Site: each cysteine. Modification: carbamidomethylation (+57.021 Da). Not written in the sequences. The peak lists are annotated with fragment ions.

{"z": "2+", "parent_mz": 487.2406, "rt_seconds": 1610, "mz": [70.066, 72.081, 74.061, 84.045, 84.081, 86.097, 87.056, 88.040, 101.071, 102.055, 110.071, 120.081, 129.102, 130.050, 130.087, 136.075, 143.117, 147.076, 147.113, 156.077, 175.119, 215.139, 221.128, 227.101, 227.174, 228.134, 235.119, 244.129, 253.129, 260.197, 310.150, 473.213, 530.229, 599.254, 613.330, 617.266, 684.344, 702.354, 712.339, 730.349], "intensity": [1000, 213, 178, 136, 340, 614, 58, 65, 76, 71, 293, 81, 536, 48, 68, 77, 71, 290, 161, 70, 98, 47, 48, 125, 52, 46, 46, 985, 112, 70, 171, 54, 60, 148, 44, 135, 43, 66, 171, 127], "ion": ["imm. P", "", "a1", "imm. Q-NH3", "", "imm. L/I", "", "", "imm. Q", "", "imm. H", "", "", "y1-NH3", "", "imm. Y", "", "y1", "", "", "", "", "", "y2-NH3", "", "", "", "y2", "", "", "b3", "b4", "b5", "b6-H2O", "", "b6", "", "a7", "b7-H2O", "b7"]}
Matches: {"TAHYGSLPQ": "99%"}
Modified residues: none; Chemical formula: C43H64N12O14; Calculated monoisotopic mass: 972.4665 Da; Precursor error: +0.2 ppm; Cleavages seen: 6 of 8; From protein: Myelin basic protein (MBP, P02686); Location: 200-208; Observed mass: 972.467 Da; Termini: one end was not made by the enzyme

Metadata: Organism of origin: Homo sapiens. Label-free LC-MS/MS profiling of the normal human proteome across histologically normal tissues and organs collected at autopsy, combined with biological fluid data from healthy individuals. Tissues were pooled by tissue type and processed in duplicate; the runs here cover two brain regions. The sample: material: frontal cortex; clinical group: normal. The digest was prepared with trypsin. MS instrument: Q Exactive HF | fragmentation: HCD.